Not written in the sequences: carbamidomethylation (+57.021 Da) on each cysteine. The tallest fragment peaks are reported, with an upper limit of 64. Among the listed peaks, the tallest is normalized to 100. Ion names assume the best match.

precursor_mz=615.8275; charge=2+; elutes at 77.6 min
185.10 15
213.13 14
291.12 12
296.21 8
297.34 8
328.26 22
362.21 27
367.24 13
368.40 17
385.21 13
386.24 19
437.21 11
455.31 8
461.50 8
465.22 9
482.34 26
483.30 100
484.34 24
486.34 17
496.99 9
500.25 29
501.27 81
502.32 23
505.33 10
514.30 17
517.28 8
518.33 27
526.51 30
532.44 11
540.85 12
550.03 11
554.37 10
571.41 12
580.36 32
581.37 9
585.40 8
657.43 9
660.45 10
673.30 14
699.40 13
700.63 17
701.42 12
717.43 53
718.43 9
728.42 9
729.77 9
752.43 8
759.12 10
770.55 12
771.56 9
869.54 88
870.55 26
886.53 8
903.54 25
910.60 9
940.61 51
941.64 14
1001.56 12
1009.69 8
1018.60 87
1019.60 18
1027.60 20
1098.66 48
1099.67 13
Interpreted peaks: 291.12: y3 +SAN, 362.21: y4 +A, 532.44: y6 +AV, 660.45: y7 +K, 717.43: y8 +G, 903.54: y9 +W, 1018.60: y10 +D, 213.13: b2 +LV, 328.26: b3 +D, 514.30: b4 +W, 571.41: b5 +G, 699.40: b6 +K, 770.55: b7 +A, 869.54: b8 +V, 940.61: b9 +A, 1027.60: b10 +S, 1098.66: b11 +A, 886.53: y9-NH3, 1001.56: y10-NH3, 752.43: b7-H2O, 1009.69: b10-H2O, 486.34: a4, 718.43: y8+i, 870.55: b8+i, 941.64: b9+i, 1019.60: y10+i, 1099.67: b11+i
Possible peptides:
  LVDWGKAVASAN, probability 99%
Molecular formula: C55H87N15O17
Monoisotopic mass: 1229.6404 Da
Mass error: +0.0 ppm
Backbone bonds with an ion: 10 of 11
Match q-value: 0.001
From protein: Probable pyruvate decarboxylase Pdc101 (pdc101, Q92345)
Precursor neutral mass: 1229.640 Da
Specificity: one end was not made by the enzyme
Residues whose order the peaks leave open: L1-V2

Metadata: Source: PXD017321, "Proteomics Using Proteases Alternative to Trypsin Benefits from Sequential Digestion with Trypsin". Species sampled: Schizosaccharomyces pombe OY26. Sample conditions: strain: oy26; material: whole cell lysate; extract: in-gel digest with GluC. Protein digestion was performed with Glu-C. The fragmentation method was CID, and the measurements were made on LTQ Orbitrap Elite. Fragments were measured at unit resolution, so match them within 0.5 m/z.